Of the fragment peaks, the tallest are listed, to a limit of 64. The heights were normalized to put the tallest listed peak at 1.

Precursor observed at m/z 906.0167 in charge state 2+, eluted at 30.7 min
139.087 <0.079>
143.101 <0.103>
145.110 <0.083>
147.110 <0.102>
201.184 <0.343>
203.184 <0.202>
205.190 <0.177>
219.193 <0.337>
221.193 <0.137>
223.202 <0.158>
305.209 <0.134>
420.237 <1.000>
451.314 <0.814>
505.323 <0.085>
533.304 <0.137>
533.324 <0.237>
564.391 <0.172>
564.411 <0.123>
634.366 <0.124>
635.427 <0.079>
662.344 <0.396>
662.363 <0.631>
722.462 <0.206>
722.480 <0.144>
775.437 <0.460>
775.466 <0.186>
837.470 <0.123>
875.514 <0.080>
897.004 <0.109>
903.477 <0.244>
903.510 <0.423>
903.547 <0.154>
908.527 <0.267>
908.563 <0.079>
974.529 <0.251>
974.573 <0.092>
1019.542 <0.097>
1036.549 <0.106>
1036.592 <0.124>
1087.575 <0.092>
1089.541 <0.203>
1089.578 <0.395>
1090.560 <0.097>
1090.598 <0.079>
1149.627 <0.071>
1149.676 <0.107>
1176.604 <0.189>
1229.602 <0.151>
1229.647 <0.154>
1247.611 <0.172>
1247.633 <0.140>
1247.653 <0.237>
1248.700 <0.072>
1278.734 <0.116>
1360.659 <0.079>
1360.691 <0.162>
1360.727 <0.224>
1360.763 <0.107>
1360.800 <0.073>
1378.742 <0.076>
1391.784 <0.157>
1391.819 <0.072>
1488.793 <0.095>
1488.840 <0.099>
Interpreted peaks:
  451.314 y1 +K(+304.21)
  564.411 y2 +I
  635.427 y3 +A
  722.480 y4 +S
  908.527 y6 +AD
  1036.592 y7 +Q
  1149.676 y8 +L
  1278.734 y9 +E
  1391.819 y10 +L
  420.237 b1 +(+304.21)-D
  533.324 b2 +L
  662.363 b3 +E
  775.437 b4 +L
  903.510 b5 +Q
  974.529 b6 +A
  1089.578 b7 +D
  1176.604 b8 +S
  1247.633 b9 +A
  1360.727 b10 +I
  1229.647 b9-H2O
  505.323 a2
  634.366 a3
  875.514 a5
  897.004 precursor-H2O 2+
Suggested sequence: (+304.21)-DLELQADSAIK(+304.21)
Match confidence: 99%
PTMs: an iTRAQ 8-plex tag on the N-terminus and an iTRAQ 8-plex tag on K11
Chemical formula: C65[13C]14H135N19[15N]2O26
Calculated monoisotopic mass: 1810.0298 Da
Precursor mass error: -6.0 ppm
Explained intensity: 52%
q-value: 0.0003
Protein match: Myosin heavy chain 11 (MYH11, A0ABI7XLU1)
Organism: Felis catus
Measured neutral mass: 1810.019 Da
Residues the ladder does not order: none

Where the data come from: Sample from Felis catus. Proteolysis was carried out with trypsin. The measurements were made on TripleTOF 5600.